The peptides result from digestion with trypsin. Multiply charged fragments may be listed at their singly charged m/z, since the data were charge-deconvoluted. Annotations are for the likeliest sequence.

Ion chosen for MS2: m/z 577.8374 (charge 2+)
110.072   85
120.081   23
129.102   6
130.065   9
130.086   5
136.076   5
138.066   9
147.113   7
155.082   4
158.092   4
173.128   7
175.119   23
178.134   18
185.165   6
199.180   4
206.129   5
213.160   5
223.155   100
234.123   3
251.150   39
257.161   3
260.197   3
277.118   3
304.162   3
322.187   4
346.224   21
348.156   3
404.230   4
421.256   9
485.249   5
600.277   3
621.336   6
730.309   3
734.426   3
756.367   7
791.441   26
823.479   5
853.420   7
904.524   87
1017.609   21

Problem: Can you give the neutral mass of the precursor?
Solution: Applying (m/z − 1.00728) × 2 yields 1153.660 Da.

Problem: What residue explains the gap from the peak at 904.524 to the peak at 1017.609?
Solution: The two peaks differ by 113.085; this matches leucine or isoleucine (L/I), residue mass 113.084.

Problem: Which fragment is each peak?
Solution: 223.155 a2; 904.524 y8; 110.072 immonium H; 251.150 b2; 791.441 y7; 175.119 y1; 120.081 immonium F; 1017.609 y9; 346.224 b3-H2O; 421.256 b4; 621.336 y5; 158.092 y1-NH3; 404.230 y3-NH3; 277.118 int(EF); 734.426 b7; 348.156 int(AEF); 257.161 y2-NH3

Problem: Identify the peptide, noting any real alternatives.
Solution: HILGIAEFVR [very high]

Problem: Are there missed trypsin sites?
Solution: No, none.

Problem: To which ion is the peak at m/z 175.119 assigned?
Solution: That peak, m/z 175.119, is y1: the last residue (R), charge 1+.